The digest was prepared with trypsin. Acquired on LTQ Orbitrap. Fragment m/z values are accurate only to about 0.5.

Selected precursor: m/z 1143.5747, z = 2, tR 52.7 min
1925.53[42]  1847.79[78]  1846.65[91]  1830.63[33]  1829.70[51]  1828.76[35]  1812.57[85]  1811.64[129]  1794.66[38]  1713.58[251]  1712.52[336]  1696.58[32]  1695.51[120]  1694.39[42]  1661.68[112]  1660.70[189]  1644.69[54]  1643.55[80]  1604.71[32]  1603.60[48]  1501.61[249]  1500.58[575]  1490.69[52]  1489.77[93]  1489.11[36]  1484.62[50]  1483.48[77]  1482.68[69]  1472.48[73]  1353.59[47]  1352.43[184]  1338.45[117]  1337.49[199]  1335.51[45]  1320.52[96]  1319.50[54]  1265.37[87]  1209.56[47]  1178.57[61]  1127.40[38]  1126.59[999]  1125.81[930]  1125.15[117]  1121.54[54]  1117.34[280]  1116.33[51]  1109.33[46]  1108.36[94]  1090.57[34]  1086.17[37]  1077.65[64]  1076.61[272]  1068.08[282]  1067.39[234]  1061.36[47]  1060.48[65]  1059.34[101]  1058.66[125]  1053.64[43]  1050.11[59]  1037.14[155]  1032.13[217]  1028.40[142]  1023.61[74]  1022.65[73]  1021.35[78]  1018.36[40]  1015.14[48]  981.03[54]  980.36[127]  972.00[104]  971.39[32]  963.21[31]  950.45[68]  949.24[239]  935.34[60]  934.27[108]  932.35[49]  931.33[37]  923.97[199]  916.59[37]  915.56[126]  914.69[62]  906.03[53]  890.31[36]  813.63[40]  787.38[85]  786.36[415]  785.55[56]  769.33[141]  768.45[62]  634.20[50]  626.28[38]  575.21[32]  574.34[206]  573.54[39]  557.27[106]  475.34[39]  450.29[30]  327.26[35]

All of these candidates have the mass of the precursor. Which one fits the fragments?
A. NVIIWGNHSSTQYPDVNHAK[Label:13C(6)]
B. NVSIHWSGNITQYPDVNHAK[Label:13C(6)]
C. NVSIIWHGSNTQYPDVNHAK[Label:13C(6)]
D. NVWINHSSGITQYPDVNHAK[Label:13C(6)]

A. The matched b and y ions number 31 for A, 19 for B, 20 for C and 19 for D.

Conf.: 0.99
Assigned peaks: 574.34: y5 | 786.36: y7 | 949.24: y8 | 1178.57: y10 | 1265.37: y11 | 1352.43: y12 | 1489.77: y13 | 1603.60: y14 | 1660.70: y15 | 1846.65: y16 | 923.97: y16^2 | 980.36: y17^2 | 1037.14: y18^2 | 626.28: b5 | 934.27: b8 | 1021.35: b9 | 1108.36: b10 | 1209.56: b11 | 1337.49: b12 | 1500.58: b13 | 1712.52: b15 | 1811.64: b16 | 1032.13: b18^2 | 1067.39: b19^2 | 557.27: y5-NH3 | 931.33: y8-H2O | 932.35: y8-NH3 | 1059.34: y9-H2O | 1335.51: y12-NH3 | 1643.55: y15-NH3 | 1828.76: y16-H2O | 1829.70: y16-NH3 | 1319.50: b12-H2O | 1320.52: b12-NH3 | 1482.68: b13-H2O | 1483.48: b13-NH3 | 1695.51: b15-NH3 | 1794.66: b16-NH3 | 769.33: a7 or y7-NH3 | 575.21: y5 M+1 | 787.38: y7 M+1 | 935.34: b8 M+1 | 1109.33: b10 M+1 | 1338.45: b12 M+1 | 1353.59: y12 M+1 | 1484.62: b13-NH3 M+1 | 1490.69: y13 M+1 | 1501.61: b13 M+1 | 1604.71: y14 M+1 | 1644.69: y15-NH3 M+1 | 1661.68: y15 M+1 | 1696.58: b15-NH3 M+1 | 1713.58: b15 M+1 | 1812.57: b16 M+1 | 1830.63: y16-NH3 M+1 | 1847.79: y16 M+1